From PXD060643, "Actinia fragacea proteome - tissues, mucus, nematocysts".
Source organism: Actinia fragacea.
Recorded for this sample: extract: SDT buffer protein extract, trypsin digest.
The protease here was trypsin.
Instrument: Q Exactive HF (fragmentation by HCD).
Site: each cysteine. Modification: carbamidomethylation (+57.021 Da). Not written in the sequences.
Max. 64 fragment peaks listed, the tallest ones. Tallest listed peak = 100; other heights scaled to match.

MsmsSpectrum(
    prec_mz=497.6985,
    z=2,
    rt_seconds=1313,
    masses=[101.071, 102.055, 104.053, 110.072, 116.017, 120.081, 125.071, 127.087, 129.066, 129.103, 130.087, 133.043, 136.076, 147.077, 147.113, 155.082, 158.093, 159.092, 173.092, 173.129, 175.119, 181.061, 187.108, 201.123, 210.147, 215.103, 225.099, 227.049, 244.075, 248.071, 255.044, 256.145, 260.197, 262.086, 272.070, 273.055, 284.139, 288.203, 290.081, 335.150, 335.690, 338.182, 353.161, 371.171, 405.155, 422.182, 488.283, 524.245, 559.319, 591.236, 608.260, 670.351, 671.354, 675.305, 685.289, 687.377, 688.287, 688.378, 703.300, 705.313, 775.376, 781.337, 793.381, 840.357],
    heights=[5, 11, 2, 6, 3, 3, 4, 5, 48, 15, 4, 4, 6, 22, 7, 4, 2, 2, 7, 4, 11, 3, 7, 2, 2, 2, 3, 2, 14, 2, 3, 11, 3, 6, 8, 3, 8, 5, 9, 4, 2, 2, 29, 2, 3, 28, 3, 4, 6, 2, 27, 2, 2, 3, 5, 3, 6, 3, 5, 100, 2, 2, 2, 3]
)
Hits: {"ECPWSCR": "near certain, 99%"}
Error: +2.8 ppm; Intensity explained: 53%; Backbone bonds with an ion: 5 of 6; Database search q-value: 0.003; Source protein: Keratinocyte proline-rich protein-like isoform X1 (LOC116291104, A0A6P8HGJ1); Measured neutral mass: 993.382 Da; Order taken from the database: E1-C2
Peaks accounted for: 102.055 a1; 133.043 imm C(cam); 158.093 y1-NH3; 159.092 imm W; 175.119 y1; 248.071 internal SC; 256.145 internal PW-CO; 262.086 a2; 272.070 b2-H2O; 284.139 internal PW; 290.081 b2; 335.150 y2; 353.161 y5++; 371.171 internal PWS; 405.155 y3-NH3; 422.182 y3; 591.236 y4-NH3; 608.260 y4; 688.287 y5-NH3; 705.313 y5